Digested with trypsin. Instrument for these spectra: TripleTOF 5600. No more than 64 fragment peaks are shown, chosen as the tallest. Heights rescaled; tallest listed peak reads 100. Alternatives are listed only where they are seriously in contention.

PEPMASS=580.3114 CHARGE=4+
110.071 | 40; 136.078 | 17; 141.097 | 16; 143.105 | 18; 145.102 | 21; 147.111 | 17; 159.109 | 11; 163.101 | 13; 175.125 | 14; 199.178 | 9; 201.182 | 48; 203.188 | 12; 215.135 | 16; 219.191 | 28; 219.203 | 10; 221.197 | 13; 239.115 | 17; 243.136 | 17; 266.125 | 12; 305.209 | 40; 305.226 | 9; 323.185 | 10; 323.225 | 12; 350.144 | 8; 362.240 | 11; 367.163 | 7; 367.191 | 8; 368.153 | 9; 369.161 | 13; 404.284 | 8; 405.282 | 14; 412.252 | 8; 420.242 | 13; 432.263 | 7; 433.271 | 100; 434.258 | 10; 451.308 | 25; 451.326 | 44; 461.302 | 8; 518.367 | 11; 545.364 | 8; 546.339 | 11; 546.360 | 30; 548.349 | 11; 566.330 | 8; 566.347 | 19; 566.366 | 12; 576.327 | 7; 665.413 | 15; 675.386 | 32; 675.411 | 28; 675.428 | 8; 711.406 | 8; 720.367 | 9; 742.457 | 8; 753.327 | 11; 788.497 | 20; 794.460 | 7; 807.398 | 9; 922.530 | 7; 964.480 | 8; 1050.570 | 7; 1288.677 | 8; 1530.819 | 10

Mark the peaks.
451.326 y1, 566.347 y2, 665.413 y3, 794.460 y4, 922.530 y5, 1050.570 y6, 1288.677 y8, 1530.819 y10, 433.271 b1, 546.360 b2, 675.386 b3, 788.497 b4, 405.282 a1, 518.367 a2, 110.071 immonium H

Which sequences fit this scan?
[iTRAQ8plex]-QLELIETHQQEVDK[iTRAQ8plex] (almost certain)

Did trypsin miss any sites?
Zero missed sites.

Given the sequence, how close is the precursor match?
m/z calculated: 580.3258. Resulting error: -24.7 ppm.

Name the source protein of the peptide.
Nucleoporin NSP1-like C-terminal domain-containing protein (Ahy_A06g030067, A0A445CV67), residues 599 to 612 (not unique: other genes encoding it, 3).